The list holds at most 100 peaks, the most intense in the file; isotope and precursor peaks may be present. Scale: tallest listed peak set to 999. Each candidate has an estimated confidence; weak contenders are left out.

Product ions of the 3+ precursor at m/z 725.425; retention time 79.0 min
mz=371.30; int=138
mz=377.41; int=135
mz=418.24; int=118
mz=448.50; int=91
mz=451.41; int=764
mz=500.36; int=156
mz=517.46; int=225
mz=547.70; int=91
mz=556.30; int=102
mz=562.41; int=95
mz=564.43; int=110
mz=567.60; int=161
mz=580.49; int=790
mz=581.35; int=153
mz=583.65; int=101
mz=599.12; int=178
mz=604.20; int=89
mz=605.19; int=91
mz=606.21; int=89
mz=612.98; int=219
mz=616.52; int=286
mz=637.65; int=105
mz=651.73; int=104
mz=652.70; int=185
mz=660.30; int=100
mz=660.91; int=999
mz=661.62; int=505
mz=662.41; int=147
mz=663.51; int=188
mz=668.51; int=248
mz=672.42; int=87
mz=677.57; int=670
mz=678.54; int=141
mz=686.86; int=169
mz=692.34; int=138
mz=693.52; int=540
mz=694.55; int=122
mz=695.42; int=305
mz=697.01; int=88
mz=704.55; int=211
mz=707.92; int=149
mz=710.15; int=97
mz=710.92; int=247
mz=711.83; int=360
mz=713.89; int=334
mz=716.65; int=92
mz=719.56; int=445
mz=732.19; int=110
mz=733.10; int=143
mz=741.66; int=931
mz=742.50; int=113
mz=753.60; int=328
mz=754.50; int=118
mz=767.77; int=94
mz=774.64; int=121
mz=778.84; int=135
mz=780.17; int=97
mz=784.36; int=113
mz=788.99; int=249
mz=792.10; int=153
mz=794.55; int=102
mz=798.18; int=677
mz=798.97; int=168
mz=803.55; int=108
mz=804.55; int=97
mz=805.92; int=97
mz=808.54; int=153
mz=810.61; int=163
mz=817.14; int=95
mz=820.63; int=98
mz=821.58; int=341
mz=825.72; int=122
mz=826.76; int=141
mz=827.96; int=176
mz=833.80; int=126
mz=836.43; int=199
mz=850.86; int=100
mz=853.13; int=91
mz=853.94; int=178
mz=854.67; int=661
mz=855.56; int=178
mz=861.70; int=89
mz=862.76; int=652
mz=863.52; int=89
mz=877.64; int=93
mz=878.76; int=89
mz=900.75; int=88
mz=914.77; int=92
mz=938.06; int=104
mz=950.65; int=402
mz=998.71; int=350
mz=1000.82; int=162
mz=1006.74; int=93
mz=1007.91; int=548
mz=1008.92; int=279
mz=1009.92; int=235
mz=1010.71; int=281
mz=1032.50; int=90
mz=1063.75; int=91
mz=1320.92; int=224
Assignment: [+304.2071]-IVVHTPC[+57.0215]IEQLEK[+304.2071], probability 0.99
Elemental formula: C85[13C]14H166N20[15N]4O27S
Monoisotopic mass: 2173.2426 Da
Explained intensity: 47%
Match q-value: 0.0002
Taxon: Homo sapiens
Stretches of unproven order: I1-V2, P6-C7
Fragment ions:
* 377.41 = b4²⁺
* 451.41 = y1
* 517.46 = b2
* 556.30 = b7²⁺
* 562.41 = y2-H2O
* 580.49 = y2
* 581.35 = y2+i
* 616.52 = b3
* 660.91 = y8²⁺
* 677.57 = b9²⁺
* 693.52 = y3
* 694.55 = y3+i
* 711.83 = y9²⁺
* 719.56 = precursor-H2O³⁺
* 741.66 = b10²⁺
* 753.60 = b4
* 754.50 = b4+i
* 780.17 = y10²⁺
* 798.18 = b11²⁺
* 803.55 = y4-H2O
* 821.58 = y4
* 854.67 = b5
* 855.56 = b5+i
* 862.76 = b12²⁺
* 950.65 = y5
* 1063.75 = y6

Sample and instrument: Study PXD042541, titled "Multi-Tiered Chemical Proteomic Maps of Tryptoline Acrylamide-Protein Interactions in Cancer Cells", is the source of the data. The sample was taken from Homo sapiens. Recorded for this sample: strain: Ramos; material: cells. The enzyme used for digestion was trypsin. The method of fragmentation was CID. Low-resolution MS/MS; allow 0.5 m/z on fragment masses.